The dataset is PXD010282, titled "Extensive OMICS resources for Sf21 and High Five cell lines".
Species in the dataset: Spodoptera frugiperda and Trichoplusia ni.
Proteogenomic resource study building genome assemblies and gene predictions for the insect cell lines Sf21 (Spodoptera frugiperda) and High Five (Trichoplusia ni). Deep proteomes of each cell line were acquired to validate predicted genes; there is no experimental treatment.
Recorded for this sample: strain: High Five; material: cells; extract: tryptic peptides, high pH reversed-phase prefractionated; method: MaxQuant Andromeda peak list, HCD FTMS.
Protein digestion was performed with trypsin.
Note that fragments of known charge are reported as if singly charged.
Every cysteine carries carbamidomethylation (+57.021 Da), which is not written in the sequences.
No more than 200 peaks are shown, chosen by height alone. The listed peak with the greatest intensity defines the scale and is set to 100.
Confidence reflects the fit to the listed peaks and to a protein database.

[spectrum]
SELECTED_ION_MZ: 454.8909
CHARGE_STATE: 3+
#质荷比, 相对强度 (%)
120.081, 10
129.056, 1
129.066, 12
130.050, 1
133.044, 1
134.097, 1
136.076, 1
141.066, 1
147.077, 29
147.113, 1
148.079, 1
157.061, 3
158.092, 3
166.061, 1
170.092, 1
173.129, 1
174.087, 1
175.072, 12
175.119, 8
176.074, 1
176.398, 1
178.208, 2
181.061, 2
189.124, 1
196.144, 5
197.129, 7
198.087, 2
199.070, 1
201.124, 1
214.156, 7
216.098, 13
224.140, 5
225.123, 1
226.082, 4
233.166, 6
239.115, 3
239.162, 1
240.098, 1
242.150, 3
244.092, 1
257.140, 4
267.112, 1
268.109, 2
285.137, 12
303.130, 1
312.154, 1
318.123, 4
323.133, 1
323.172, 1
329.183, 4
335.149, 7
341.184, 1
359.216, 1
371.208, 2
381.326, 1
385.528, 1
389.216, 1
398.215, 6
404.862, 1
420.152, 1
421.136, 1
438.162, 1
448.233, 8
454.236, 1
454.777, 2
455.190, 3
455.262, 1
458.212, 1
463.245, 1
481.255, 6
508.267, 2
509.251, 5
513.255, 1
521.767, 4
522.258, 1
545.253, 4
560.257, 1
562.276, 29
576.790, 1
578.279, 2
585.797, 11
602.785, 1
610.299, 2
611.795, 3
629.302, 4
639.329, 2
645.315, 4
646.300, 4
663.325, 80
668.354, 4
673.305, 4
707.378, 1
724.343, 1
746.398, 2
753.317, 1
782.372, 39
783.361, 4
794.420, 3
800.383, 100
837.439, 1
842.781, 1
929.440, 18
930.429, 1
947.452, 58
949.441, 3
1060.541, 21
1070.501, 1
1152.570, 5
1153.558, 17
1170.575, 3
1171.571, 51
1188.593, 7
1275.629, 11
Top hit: SSQLFHTNLCR [0.99]
Calculated mass: 1361.6510 Da
Precursor mass error: -0.1 ppm
Intensity explained: 78%
Backbone bonds with an ion: 10 of 10
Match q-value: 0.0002
Organism: Trichoplusia ni
Observed mass: 1361.651 Da
Residues the ladder does not order: none
Explained peaks: 120.081: F immonium, 133.044: C(cam) immonium, 147.077: a2, 148.079: a2 iso1, 157.061: b2-H2O, 158.092: y1-NH3, 175.072: b2, 175.119: y1, 176.074: b2 iso1, 198.087: int SQ-H2O, 214.156: int QL-CO, 216.098: int SQ, 239.115: int HT, 242.150: int QL, 257.140: int FH-CO, 285.137: int FH, 303.130: b3, 318.123: y2-NH3, 329.183: int SQL, 335.149: y2, 389.216: int QLF, 448.233: y3, 521.767: y8-H2O(2+), 522.258: y8-NH3(2+), 545.253: y4-NH3, 562.276: y4, 585.797: y9-H2O(2+), 645.315: y5-H2O, 646.300: y5-NH3, 663.325: y5, 782.372: y6-H2O, 783.361: y6-NH3, 800.383: y6, 929.440: y7-H2O, 930.429: y7-NH3, 947.452: y7, 1060.541: y8, 1170.575: y9-H2O, 1171.571: y9-NH3, 1188.593: y9, 1275.629: y10